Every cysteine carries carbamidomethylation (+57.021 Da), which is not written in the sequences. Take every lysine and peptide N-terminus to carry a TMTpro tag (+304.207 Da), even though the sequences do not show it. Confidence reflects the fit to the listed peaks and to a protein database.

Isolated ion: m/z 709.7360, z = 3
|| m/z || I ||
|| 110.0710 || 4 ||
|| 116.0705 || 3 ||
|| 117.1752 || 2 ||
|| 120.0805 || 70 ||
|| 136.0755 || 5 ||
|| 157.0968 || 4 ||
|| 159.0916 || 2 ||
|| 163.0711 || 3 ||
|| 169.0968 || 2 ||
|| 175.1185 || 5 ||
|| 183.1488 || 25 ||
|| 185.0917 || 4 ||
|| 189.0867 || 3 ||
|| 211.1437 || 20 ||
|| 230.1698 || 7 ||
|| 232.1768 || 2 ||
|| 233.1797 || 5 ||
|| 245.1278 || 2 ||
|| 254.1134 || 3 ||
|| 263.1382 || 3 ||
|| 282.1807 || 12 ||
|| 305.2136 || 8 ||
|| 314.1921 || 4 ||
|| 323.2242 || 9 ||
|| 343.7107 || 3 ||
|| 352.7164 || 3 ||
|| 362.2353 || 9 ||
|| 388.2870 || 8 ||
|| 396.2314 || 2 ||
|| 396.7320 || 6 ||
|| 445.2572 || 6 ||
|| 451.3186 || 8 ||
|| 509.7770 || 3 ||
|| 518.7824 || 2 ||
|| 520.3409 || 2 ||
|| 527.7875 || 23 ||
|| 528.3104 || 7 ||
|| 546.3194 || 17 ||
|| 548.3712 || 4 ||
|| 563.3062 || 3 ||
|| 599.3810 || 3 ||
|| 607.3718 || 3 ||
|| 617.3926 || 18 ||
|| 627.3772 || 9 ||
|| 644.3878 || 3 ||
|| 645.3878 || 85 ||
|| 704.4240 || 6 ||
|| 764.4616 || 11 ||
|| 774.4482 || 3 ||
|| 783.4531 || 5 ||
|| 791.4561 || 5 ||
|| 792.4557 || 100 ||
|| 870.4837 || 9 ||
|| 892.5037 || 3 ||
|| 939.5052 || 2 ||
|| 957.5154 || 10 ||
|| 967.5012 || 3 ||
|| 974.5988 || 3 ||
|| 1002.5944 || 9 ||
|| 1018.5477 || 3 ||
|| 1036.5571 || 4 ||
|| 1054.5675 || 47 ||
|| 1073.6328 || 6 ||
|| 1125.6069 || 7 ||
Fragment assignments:
163.0711	y2
783.4531	y5
870.4837	y6
957.5154	y7
1054.5675	y8
527.7875	y8²⁺
1125.6069	y9
563.3062	y9²⁺
362.2353	b1
546.3194	b3
645.3878	b4
792.4557	b5
1002.5944	b7
1073.6328	b8
939.5052	y7-H2O
1036.5571	y8-H2O
518.7824	y8-H2O²⁺
528.3104	b3-H2O
627.3772	b4-H2O
774.4482	b5-H2O
617.3926	a4
764.4616	a5
974.5988	a7
157.0968	internal PS-CO
169.0968	internal AP
183.1488	internal PL-CO
185.0917	internal PS
189.0867	internal ST
211.1437	internal PL
245.1278	internal FP
282.1807	internal PLA
520.3409	internal SK
607.3718	internal SSK
704.4240	internal PSSK
791.4561	internal PSSKS
892.5037	internal PSSKST
120.0805	imm F
305.2136	intact tag
Call: GPSVFPLAPSSKSTSG, secure
Calculated monoisotopic mass: 2126.1869 Da | Matched intensity: 84% | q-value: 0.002 | Termini: one end was not made by the enzyme

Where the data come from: The biological source of the sample is Homo sapiens. Digestion was done with trypsin. MS instrument: Orbitrap Exploris 480 | fragmentation: HCD.